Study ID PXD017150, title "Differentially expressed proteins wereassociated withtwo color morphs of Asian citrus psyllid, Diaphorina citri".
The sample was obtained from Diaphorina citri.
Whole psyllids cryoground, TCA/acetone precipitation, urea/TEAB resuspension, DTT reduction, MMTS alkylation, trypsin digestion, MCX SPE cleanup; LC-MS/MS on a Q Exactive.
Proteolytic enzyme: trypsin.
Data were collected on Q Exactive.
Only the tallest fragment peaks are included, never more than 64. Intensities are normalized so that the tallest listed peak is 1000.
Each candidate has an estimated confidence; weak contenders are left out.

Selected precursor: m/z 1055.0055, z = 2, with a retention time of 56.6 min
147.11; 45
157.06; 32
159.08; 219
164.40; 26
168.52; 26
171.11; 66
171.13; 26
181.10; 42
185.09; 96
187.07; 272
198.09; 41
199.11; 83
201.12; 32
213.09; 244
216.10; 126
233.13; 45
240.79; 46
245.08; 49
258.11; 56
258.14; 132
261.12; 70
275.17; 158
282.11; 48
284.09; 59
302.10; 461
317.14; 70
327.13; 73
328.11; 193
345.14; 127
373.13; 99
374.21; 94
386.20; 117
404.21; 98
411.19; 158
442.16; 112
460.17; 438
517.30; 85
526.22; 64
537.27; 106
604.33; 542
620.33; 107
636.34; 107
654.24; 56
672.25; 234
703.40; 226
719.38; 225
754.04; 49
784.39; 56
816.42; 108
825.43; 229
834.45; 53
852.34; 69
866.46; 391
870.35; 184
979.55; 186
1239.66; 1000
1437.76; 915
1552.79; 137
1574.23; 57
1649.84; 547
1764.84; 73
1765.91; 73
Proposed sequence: SAGEDPDPTPYLYVSLEQK
Reliability: 0.99
Chemical formula: C94H141N21O34
Calculated monoisotopic mass: 2107.9950 Da
Mass error: +0.7 ppm
Share of listed intensity explained: 94%
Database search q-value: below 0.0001
From protein: Myosin heavy chain, muscle-like isoform X2 (LOC103524328, A0A3Q0JLG5)
Location: 7-25
Species: Diaphorina citri
Observed mass: 2107.996 Da
Order not fixed by the main ion series: S1-A2, P8-T9, P10-Y11
Ions assigned:
147.11; 45 (y1)
157.06; 32 (n/a)
159.08; 219 (b2)
164.40; 26 (n/a)
168.52; 26 (n/a)
171.11; 66 (int. PT-28)
171.13; 26 (n/a)
181.10; 42 (int. PT-18)
185.09; 96 (int. DP-28)
187.07; 272 (int. GE)
198.09; 41 (b3-18)
199.11; 83 (int. PT)
201.12; 32 (int. SL)
213.09; 244 (int. DP)
216.10; 126 (b3)
233.13; 45 (int. PY-28)
240.79; 46 (n/a)
245.08; 49 (int. ED)
258.11; 56 (int. EQ)
258.14; 132 (y2-17)
261.12; 70 (int. PY)
275.17; 158 (y2)
282.11; 48 (n/a)
284.09; 59 (int. GED-18)
302.10; 461 (int. GED)
317.14; 70 (a4)
327.13; 73 (b4-18)
328.11; 193 (int. DPD)
345.14; 127 (b4)
373.13; 99 (int. AGED)
374.21; 94 (int. PYL)
386.20; 117 (y3-18)
404.21; 98 (y3)
411.19; 158 (int. PDPT)
442.16; 112 (b5-18)
460.17; 438 (b5)
517.30; 85 (y4)
526.22; 64 (n/a)
537.27; 106 (int. PYLY)
604.33; 542 (y5)
620.33; 107 (y10^2+)
636.34; 107 (int. PYLYV)
654.24; 56 (b7-18)
672.25; 234 (b7)
703.40; 226 (y6)
719.38; 225 (y12^2+)
754.04; 49 (n/a)
784.39; 56 (n/a)
816.42; 108 (y14-18^2+)
825.43; 229 (y14^2+)
834.45; 53 (n/a)
852.34; 69 (b9-18)
866.46; 391 (y7)
870.35; 184 (b9)
979.55; 186 (y8)
1239.66; 1000 (y10)
1437.76; 915 (y12)
1552.79; 137 (y13)
1574.23; 57 (n/a)
1649.84; 547 (y14)
1764.84; 73 (n/a)
1765.91; 73 (n/a)